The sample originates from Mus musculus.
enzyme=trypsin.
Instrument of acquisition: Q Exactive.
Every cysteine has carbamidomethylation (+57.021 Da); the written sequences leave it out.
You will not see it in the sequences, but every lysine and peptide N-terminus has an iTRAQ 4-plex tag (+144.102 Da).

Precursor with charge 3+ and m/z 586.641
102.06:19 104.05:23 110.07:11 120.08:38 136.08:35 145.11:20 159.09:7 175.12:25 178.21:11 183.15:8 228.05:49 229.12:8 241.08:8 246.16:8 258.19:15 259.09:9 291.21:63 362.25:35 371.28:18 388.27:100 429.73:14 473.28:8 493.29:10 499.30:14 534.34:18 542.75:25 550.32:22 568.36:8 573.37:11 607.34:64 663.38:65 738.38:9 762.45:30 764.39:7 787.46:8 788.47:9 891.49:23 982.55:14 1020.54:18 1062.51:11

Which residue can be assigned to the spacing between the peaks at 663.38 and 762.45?
That is a gap of 99.07, so it matches valine (V) (residue mass 99.07).

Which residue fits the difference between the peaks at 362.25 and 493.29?
Delta = 131.04; match: methionine (M) (residue mass 131.04).

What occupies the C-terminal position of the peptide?
It is lysine (K).

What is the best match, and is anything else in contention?
LIYEVEEMGGMAK
Confidence: high, 99%

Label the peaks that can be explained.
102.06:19 [imm(E)] 104.05:23 [imm(M)] 110.07:11 [none] 120.08:38 [none] 136.08:35 [imm(Y)] 145.11:20 [tag ion] 159.09:7 [none] 175.12:25 [none] 178.21:11 [none] 183.15:8 [none] 228.05:49 [none] 229.12:8 [int(EV)] 241.08:8 [int(EE-18)] 246.16:8 [none] 258.19:15 [b1] 259.09:9 [int(EE)] 291.21:63 [y1] 362.25:35 [y2] 371.28:18 [b2] 388.27:100 [none] 429.73:14 [none] 473.28:8 [none] 493.29:10 [y3] 499.30:14 [none] 534.34:18 [b3] 542.75:25 [none] 550.32:22 [y4] 568.36:8 [none] 573.37:11 [none] 607.34:64 [y5] 663.38:65 [b4] 738.38:9 [y6] 762.45:30 [b5] 764.39:7 [none] 787.46:8 [none] 788.47:9 [none] 891.49:23 [b6] 982.55:14 [none] 1020.54:18 [b7] 1062.51:11 [none]